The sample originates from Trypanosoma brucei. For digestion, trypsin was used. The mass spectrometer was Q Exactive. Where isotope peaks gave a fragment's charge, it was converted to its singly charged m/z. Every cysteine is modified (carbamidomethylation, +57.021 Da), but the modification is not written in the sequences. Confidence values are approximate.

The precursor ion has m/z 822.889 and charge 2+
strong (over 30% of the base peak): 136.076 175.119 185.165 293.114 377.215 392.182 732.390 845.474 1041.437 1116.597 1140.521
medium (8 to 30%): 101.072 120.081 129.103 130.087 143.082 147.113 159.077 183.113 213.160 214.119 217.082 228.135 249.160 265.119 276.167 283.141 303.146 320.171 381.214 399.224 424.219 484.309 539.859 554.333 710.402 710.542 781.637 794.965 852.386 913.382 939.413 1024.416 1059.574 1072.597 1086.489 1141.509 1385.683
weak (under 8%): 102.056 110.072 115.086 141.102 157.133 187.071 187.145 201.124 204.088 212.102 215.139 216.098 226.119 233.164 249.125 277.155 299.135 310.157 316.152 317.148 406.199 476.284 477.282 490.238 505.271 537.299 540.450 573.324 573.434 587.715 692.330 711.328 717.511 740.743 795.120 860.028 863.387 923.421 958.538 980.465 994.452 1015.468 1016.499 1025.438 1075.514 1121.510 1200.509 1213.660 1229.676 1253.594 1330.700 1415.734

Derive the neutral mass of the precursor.
1643.763 Da, from (m/z − 1.00728) × 2.

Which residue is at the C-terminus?
R, arginine.

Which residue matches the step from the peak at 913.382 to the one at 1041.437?
Subtraction gives 128.055, which matches the residue mass of glutamine (Q) (128.059).

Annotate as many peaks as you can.
  101.072 immonium Q
  102.056 immonium E
  120.081 immonium F
  136.076 immonium Y
  175.119 y1
  265.119 a2
  293.114 b2
  392.182 b3
  505.271 b4
  711.328 y5
  732.390 b6
  913.382 y7
  1024.416 y8-NH3
  1041.437 y8
  1140.521 y9
  1253.594 y10

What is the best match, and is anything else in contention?
YEVLVQSDCQTFR (0.99)

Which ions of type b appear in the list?
b2, b3, b4 and b6.

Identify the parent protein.
Fibronectin type-III domain-containing protein (Tb09.160.0650, Q38FX4), residues 256 to 268.

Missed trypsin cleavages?
No missed cleavages.